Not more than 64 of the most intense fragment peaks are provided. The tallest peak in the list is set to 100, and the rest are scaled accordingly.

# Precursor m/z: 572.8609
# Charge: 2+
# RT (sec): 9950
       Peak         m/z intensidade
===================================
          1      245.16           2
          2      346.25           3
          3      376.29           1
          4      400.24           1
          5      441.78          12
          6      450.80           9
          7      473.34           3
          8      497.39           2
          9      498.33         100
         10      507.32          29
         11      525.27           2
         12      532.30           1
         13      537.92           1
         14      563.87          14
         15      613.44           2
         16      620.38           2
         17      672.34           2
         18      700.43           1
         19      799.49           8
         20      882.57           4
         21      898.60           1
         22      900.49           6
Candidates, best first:
1. (tmt)-LQAASVTLL (high)
Chemical formula: C49[13C]4H94N11[15N]O15
Mass error: +0.6 ppm
Matched intensity: 21%
Bond coverage: 4 of 8
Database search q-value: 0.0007
Protein match: Exportin-2 (CSE1L, P55060)
Cleavage: one end was not made by the enzyme
Order not shown by the fragments: L1-A4
Fragment assignments: {"p-H2O++": 563.87, "b6+": 799.49, "b7+": 900.49, "b7-H2O+": 882.57, "y3+": 346.25, "a5+": 672.34, "b4+": 613.44, "y2+": 245.16, "b5+": 700.43}

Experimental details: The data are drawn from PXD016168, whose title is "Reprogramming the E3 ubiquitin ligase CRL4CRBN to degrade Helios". Sample from Homo sapiens. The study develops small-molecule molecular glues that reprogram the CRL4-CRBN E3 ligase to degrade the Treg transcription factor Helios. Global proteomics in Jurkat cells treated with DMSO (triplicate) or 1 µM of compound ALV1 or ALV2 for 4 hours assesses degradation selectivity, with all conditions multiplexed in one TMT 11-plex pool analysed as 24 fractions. Sample details: run type: fraction series; strain: Jurkat; material: cells; health: T-cell acute lymphoblastic leukemia cell line; time: 4 hours; tmt channels: vehicle (DMSO) x3, ALV1 1 µM, ALV2 1 µM; fraction: 6. The proteins were cleaved with trypsin. Mass spectrometer: Orbitrap Fusion Lumos. Fragmentation method: CID. MS2 resolution: low (0.5 m/z tolerance).